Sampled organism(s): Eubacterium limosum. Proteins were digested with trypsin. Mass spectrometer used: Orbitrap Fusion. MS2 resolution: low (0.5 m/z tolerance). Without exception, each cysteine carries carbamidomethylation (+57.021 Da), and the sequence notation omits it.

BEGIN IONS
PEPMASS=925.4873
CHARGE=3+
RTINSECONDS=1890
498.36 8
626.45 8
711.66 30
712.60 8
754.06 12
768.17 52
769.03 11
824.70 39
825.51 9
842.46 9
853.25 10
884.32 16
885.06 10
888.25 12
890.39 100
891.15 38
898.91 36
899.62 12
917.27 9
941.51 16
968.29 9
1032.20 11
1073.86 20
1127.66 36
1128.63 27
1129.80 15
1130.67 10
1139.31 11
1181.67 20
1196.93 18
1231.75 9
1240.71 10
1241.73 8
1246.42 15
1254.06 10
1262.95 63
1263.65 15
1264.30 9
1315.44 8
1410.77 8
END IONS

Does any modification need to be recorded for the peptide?
No reportable modification.

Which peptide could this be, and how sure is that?
#1 IHYSQGVDHTILGLIGETQTIDVHK, probability 99%

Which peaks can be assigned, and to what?
498.36 y4+
626.45 b11++
711.66 b13++
768.17 b14++
824.70 b15++
842.46 y23+++
853.25 b16++
941.51 y8+
968.29 b18++
1032.20 b19++
1073.86 y20++ or b20-H2O++
1127.66 y10+
1128.63 y10+ M+1
1139.31 b21++
1196.93 b22++
1240.71 y11+
1241.73 y11+ M+1
1246.42 b23++
1262.95 y23++
1410.77 y13+

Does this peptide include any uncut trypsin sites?
Missed sites: 0.

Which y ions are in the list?
y4, y8, y10, y11, y13 and y23.